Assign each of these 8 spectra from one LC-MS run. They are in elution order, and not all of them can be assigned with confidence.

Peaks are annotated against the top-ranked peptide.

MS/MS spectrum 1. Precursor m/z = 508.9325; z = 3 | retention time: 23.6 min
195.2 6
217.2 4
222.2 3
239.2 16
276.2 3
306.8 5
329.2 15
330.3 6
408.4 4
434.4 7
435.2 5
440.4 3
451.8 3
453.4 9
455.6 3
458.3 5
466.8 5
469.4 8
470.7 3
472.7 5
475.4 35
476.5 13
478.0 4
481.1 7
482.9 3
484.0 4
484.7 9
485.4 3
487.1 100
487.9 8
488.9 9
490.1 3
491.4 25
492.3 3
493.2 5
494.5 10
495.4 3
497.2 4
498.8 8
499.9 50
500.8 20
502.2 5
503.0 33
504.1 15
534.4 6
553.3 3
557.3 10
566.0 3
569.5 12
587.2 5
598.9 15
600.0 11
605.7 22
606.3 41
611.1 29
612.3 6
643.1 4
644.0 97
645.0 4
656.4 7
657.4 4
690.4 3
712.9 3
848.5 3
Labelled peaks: 239.2 (b2) | 329.2 (y3) | 458.3 (y4) | 557.3 (y5) | 569.5 (y10^2) | 656.4 (y6)
Best match: THM[Oxidation]DRPLVVEPGR as its M+2 isotope
Confidence in the match: 99%
Other possibilities: nothing close
Theoretical neutral mass: 1521.7722 Da; Share of listed intensity explained: 8%; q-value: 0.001; Protein: Voltage-dependent N-type calcium channel subunit alpha-1B (Cacna1b, O55017); Residues: 811-823; Species: Mus musculus

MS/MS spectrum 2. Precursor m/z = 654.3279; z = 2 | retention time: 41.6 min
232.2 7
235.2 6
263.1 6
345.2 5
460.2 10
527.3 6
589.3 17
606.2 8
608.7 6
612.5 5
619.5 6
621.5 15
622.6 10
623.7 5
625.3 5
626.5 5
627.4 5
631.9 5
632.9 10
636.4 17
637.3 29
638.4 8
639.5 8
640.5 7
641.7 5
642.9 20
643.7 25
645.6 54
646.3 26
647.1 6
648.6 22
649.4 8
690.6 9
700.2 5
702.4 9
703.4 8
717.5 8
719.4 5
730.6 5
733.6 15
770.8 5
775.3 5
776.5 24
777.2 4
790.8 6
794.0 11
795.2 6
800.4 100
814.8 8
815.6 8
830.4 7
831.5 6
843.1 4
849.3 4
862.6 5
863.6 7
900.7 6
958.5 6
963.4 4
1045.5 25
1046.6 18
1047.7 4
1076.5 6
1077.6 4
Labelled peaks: 232.2 (y2) | 345.2 (y3) | 460.2 (y4) | 589.3 (y5) | 702.4 (y6) | 830.4 (y7) | 958.5 (y8) | 1045.5 (y9) | 1046.6 (y9+i)
Best match: M[Oxidation]ISQQLEDLGR as its M+2 isotope
Confidence in the match: 90%
Other possibilities: nothing close
Theoretical neutral mass: 1304.6395 Da; Share of listed intensity explained: 14%; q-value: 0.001; Protein: Utrophin (Utrn, E9Q6R7); Residues: 782-792; Species: Mus musculus

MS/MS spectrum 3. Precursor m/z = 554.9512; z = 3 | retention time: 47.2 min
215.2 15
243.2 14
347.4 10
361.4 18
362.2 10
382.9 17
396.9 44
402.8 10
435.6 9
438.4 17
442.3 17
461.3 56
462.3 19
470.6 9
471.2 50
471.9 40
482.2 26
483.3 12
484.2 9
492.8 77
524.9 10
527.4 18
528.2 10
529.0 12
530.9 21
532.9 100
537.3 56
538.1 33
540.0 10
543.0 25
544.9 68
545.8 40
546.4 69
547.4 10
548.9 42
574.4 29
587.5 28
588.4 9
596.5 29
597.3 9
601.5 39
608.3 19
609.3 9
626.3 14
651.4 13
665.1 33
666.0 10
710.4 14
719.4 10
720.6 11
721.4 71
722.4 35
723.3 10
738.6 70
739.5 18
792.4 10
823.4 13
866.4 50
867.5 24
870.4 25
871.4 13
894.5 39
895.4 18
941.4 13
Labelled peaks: 361.4 (b6^2 or y6^2) | 396.9 (b7^2) | 461.3 (y4) | 462.3 (y4+i) | 471.2 (b4) | 574.4 (y5) | 608.3 (b5) | 609.3 (b5+i) | 721.4 (y6 or b6) | 792.4 (b7)
Best match: GEFHHIAM[Oxidation]FLVQSK as its M+3 isotope
Confidence in the match: 80%
Other possibilities: nothing close

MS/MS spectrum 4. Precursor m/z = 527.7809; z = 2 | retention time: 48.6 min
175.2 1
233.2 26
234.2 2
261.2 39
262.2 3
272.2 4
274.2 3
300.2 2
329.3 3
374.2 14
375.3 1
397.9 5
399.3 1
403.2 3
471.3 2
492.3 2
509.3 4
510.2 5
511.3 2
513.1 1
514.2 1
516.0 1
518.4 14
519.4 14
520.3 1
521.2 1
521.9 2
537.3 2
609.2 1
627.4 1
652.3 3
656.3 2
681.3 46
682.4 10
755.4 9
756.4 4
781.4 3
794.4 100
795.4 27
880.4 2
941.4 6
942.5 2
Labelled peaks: 175.2 (y1) | 233.2 (a2) | 261.2 (b2) | 274.2 (y2) | 374.2 (b3) | 375.3 (b3+i) | 397.9 (y6^2) | 403.2 (y3) | 471.3 (y7^2) | 509.3 (a4) | 537.3 (b4) | 652.3 (b5) | 681.3 (y5) | 682.4 (y5+i) | 781.4 (b6) | 794.4 (y6) | 795.4 (y6+i) | 880.4 (b7) | 941.4 (y7) | 942.5 (y7+i)
Best match: IFIYDEVR
Confidence in the match: 99%
Other possibilities: nothing close
Theoretical neutral mass: 1053.5495 Da; Share of listed intensity explained: 80%; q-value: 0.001; Protein: Sodium/potassium-transporting ATPase subunit alpha-2 (Atp1a2, Q6PIE5); Residues: 995-1002; Species: Mus musculus

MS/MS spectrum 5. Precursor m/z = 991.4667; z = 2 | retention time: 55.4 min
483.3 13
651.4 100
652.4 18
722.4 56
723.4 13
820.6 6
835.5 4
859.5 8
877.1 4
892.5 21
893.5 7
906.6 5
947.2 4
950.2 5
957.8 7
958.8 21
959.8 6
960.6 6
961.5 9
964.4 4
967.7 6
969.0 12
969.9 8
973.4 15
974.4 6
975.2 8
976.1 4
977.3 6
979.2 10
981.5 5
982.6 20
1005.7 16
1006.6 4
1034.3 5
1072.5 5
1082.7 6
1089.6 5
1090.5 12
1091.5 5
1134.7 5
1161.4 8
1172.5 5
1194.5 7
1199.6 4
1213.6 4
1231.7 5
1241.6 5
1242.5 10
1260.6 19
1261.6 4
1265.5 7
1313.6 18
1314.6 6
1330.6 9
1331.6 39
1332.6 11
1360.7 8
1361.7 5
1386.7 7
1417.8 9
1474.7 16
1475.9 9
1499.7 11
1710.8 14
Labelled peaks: 483.3 (y4) | 651.4 (y6) | 652.4 (y6+i) | 722.4 (y7) | 723.4 (y7+i) | 835.5 (y8) | 859.5 (y17^2) | 892.5 (y9) | 893.5 (y9+i) | 981.5 (prec-18^2) | 1005.7 (y10) | 1006.6 (y10+i) | 1134.7 (y11) | 1360.7 (y13) | 1361.7 (y13+i) | 1417.8 (y14) | 1474.7 (y15) | 1475.9 (y15+i)
Best match: M[Oxidation]DGWGGPEELGLAPAPNPR as its M+2 isotope
Confidence in the match: 99%
Other possibilities: nothing close
Theoretical neutral mass: 1978.9207 Da; Share of listed intensity explained: 44%; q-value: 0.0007; Protein: Protein shisa-7 (Shisa7, Q8C3Q5); Residues: 383-401; Species: Mus musculus

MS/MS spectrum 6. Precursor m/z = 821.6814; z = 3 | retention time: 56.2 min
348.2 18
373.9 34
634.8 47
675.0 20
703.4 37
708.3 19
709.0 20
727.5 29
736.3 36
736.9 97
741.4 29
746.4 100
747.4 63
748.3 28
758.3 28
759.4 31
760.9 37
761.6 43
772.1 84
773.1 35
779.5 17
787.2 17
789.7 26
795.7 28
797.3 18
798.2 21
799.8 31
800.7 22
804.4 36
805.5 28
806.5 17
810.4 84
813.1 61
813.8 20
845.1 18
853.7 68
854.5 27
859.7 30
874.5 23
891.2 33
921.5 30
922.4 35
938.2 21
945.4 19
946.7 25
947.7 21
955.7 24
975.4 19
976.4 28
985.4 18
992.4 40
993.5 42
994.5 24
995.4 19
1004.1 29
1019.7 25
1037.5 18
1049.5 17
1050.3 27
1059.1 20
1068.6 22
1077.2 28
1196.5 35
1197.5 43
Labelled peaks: 348.2 (y4) | 373.9 (y8^2) | 741.4 (b6-17) | 746.4 (y8) | 747.4 (y8+i) | 758.3 (b6) | 874.5 (y9) | 921.5 (b7) | 945.4 (y18^2) | 975.4 (b8-17) | 992.4 (b8) | 1049.5 (b9) | 1196.5 (b10)
Best match: FYFNGEYAGFDEM[Oxidation]QPTAESGGK as its M+2 isotope
Confidence in the match: 85%
Other possibilities: nothing close
Theoretical neutral mass: 2460.0216 Da; Share of listed intensity explained: 22%; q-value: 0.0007; Protein: Phosphoserine phosphatase (Psph, Q99LS3); Residues: 137-158; Species: Mus musculus

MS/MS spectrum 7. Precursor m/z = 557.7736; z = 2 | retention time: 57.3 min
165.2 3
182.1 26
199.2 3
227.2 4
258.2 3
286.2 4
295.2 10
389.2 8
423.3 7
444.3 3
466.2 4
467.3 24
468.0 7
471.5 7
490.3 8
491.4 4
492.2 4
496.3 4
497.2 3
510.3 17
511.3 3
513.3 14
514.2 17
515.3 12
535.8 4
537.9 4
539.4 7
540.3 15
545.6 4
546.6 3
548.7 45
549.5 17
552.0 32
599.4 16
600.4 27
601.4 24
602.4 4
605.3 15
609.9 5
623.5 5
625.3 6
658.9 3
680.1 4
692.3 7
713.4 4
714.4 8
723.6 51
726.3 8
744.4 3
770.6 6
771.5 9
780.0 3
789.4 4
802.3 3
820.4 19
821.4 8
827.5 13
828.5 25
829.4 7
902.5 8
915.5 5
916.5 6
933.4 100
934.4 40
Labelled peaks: 182.1 (y1) | 258.2 (b2-18) | 295.2 (y2) | 389.2 (b3) | 423.3 (y3) | 490.3 (b4) | 492.2 (y4-18) | 510.3 (y4) | 511.3 (y4+i) | 548.7 (prec-18^2) | 605.3 (b5) | 625.3 (y5) | 692.3 (b6) | 726.3 (y6) | 802.3 (b7-18) | 820.4 (b7) | 915.5 (b8-18) | 916.5 (b8-17) | 933.4 (b8) | 934.4 (b8+i)
Best match: FQLTDSQIY
Confidence in the match: 99%
Other possibilities: nothing close
Theoretical neutral mass: 1113.5342 Da; Share of listed intensity explained: 44%; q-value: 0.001; Protein: Dihydropyrimidinase-related protein 2 (Dpysl2, O08553); Residues: 174-182; Species: Mus musculus

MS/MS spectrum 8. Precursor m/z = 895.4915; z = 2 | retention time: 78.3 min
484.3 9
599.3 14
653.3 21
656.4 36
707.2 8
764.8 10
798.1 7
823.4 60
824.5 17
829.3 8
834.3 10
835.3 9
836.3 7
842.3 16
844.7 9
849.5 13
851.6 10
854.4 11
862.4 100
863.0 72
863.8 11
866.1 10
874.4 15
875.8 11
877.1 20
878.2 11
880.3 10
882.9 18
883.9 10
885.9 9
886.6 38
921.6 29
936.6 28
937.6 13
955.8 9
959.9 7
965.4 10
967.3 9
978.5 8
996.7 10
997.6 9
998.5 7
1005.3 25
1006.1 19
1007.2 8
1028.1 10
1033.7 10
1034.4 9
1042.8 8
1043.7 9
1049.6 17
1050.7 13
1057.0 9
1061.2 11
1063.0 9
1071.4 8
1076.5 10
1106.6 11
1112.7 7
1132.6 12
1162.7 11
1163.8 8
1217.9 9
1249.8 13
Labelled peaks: 653.3 (y5) | 823.4 (y7) | 824.5 (y7+i) | 834.3 (b7-18) | 936.6 (y8) | 937.6 (y8+i) | 965.4 (b8) | 1049.6 (y9) | 1050.7 (y9+i) | 1162.7 (y10) | 1163.8 (y10+i) | 1249.8 (y11)
Best match: IM[Oxidation]DYSLLLGIHDIIR as its M+2 isotope
Confidence in the match: 99%
Other possibilities: nothing close
Theoretical neutral mass: 1786.9651 Da; Share of listed intensity explained: 22%; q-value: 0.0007; Protein: Phosphatidylinositol 5-phosphate 4-kinase type-2 gamma (Pip4k2c, Q91XU3); Residues: 278-292; Species: Mus musculus

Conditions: Sample: Mus musculus. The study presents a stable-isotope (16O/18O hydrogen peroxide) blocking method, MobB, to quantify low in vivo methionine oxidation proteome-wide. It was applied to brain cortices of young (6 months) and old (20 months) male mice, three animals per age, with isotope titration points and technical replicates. The protein sample was treated with trypsin for digestion. Recorded with CID fragmentation (instrument: Orbitrap Fusion Lumos). The fragment scans are low resolution (about ±0.5 m/z).